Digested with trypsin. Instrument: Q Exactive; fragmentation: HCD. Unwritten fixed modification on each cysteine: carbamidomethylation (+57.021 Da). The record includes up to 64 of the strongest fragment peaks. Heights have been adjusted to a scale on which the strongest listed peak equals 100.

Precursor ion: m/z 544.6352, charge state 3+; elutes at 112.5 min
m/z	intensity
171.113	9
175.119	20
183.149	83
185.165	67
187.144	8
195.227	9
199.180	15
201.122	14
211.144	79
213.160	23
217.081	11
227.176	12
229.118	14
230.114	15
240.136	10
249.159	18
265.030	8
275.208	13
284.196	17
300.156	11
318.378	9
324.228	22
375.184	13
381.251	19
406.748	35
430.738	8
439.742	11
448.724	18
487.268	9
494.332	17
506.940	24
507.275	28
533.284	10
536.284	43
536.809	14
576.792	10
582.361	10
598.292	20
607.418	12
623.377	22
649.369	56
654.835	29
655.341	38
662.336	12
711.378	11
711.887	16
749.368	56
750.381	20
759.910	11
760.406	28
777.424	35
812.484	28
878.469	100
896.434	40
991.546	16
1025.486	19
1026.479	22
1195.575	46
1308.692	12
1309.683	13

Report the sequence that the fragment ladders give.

Precursor neutral mass is 1630.884 Da (m/z 544.6352, charge state 3+).

y series read C-terminus first; origin at water plus a proton (19.018):
y2 275.208: +256.190 = a gap consistent with K + K
y4 533.284: +258.076 = a gap consistent with E + E
y5 662.336: +129.052 = E
y6 749.368: +87.032 = S
y7 896.434: +147.066 = F
y8 1025.486: +129.052 = E
y10 1195.575: +170.089 = tentatively A + V, or G + L/I, order unknown
Taking the last y ion from MH+ leaves 436.32 = an open gap

b ladder as read from the N-terminus, with a proton (1.007) as the base:
b2 211.144: +210.137 = tentatively L/I + P, order unknown
b3 324.228: +113.084 = L/I
b5 494.332: +170.104 = tentatively A + V, or G + L/I, order unknown
b6 607.418: +113.086 = L/I

Between the cleavages of b 324.228 and y 1195.575, by the precursor mass: 113.10 = L/I
Between the cleavages of b 494.332 and y 1195.575, by the precursor mass: 57.01 = G

Together the steps give [210.137 Da]LLGLEFSE[258.076 Da][256.190 Da], with each open stretch written as its mass. L stands for leucine or isoleucine, which have the same mass.

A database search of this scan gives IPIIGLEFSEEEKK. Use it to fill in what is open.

- IP: calculated 210.137, observed 210.137
- EE: calculated 258.085, observed 258.076
- KK: calculated 256.190, observed 256.190
Calculated mass 1630.882 Da; observed 1630.884 Da.

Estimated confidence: 99%
What each peak is:
mz,ion
275.208,y2
533.284,y4
662.336,y5
749.368,y6
375.184,y6^2+
896.434,y7
448.724,y7^2+
1025.486,y8
1195.575,y10
598.292,y10^2+
1308.692,y11
654.835,y11^2+
711.378,y12^2+
759.910,y13^2+
506.940,y13^3+
211.144,b2
324.228,b3
494.332,b5
607.418,b6
183.149,a2
284.196,internal IIG
300.156,internal GLE
381.251,internal PIIG
623.377,internal PIIGLE
507.275,y13^3+ 13C
655.341,y11^2+ 13C